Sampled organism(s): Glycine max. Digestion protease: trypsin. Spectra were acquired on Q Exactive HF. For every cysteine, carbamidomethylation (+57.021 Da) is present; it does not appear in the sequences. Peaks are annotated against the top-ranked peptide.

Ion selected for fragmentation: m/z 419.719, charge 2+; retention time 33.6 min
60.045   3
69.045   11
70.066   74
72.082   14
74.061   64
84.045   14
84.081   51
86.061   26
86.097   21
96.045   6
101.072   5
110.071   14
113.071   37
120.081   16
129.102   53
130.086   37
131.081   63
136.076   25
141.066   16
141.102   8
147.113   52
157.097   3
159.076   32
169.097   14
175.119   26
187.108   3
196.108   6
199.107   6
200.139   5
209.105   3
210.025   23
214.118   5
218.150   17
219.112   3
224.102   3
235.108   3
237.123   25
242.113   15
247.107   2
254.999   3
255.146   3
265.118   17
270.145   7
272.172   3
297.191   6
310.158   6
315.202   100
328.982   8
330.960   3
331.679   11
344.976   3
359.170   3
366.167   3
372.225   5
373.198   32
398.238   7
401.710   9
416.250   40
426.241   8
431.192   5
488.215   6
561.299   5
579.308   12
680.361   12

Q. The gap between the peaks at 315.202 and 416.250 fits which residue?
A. Here the gap is 101.048, a match for threonine (T) with its residue mass of 101.048.

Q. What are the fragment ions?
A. 70.066 -> immonium P | 74.061 -> immonium T | 84.081 -> immonium K-NH3 | 129.102 -> y1-H2O | 130.086 -> y1-NH3 | 131.081 -> a2 | 136.076 -> immonium Y | 141.066 -> b2-H2O | 141.102 -> internal-PA-CO | 147.113 -> y1 | 159.076 -> b2 | 169.097 -> internal-PA | 199.107 -> internal-TP | 200.139 -> y2-H2O | 218.150 -> y2 | 237.123 -> internal-TY-CO | 242.113 -> b3-H2O | 247.107 -> internal-TY-H2O | 265.118 -> internal-TY | 270.145 -> internal-TPA | 297.191 -> y3-H2O | 315.202 -> y3 | 331.679 -> y6-H2O++ | 366.167 -> internal-TTY | 398.238 -> y4-H2O | 416.250 -> y4 | 561.299 -> y5-H2O | 579.308 -> y5 | 680.361 -> y6

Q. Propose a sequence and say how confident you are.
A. GTTYTPAK 99%

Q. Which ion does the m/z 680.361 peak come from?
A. The peak at m/z 680.361 is assigned to y6, which represents the last 6 residues (TYTPAK), charge 1+.

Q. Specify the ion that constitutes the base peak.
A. What appears at m/z 315.202 is y3, namely the last 3 residues (PAK), charge 1+.